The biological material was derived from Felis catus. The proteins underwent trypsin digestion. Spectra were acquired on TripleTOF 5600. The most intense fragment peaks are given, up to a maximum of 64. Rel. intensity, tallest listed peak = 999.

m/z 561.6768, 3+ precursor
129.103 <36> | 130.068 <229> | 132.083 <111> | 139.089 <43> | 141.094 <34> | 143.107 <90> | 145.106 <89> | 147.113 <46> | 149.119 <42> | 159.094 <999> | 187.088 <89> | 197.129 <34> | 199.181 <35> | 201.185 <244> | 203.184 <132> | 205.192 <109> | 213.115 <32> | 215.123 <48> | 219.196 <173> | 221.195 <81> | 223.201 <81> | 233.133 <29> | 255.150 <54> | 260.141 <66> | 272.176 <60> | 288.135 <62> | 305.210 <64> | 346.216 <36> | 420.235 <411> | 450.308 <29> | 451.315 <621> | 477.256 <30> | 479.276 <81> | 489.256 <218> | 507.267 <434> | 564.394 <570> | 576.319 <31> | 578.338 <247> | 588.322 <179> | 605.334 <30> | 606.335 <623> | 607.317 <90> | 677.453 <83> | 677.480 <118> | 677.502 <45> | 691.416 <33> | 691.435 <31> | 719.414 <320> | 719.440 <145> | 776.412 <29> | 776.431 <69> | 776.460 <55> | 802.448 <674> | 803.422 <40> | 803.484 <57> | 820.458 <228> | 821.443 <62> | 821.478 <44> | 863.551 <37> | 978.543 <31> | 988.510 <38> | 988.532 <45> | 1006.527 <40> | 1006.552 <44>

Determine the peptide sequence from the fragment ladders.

Precursor: m/z 561.6768; charge: 3+; neutral mass: 1682.009 Da.

y series from the C-terminal end, starting value H2O + H+ (19.018):
y1 451.315: +432.297 = K(+304.21)
y2 564.394: +113.079 = L/I
y3 677.480: +113.086 = L/I
y4 863.551: +186.071 = W
The whole peptide (MH+) lies 819.46 above the last y ion, matching a stretch of undetermined residues

b ladder, starting at 1.007 for a proton, read from the N-terminus:
b1 420.235: +419.228 = D with the terminal +304.21
b2 507.267: +87.032 = S
b3 606.335: +99.068 = V
b4 719.414: +113.079 = L/I
b5 820.458: +101.044 = T
b6 1006.552: +186.094 = W
Delta mass, final b ion to full peptide (MH+ minus water): 658.45 = a stretch of undetermined residues

It matches [iTRAQ8plex]-DSVLTWLLK[iTRAQ8plex], which is 1682.023 Da by calculation. Telling L from I takes more than these masses.

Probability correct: 0.99
Annotation: 159.094 is imm. W | 305.210 is tag ion | 420.235 is b1 | 451.315 is y1 | 479.276 is a2 | 489.256 is b2-18 | 507.267 is b2 | 564.394 is y2 | 578.338 is a3 | 588.322 is b3-18 | 606.335 is b3 | 677.480 is y3 | 719.414 is b4 | 802.448 is b5-18 | 820.458 is b5 | 863.551 is y4 | 978.543 is a6 | 988.532 is b6-18 | 1006.552 is b6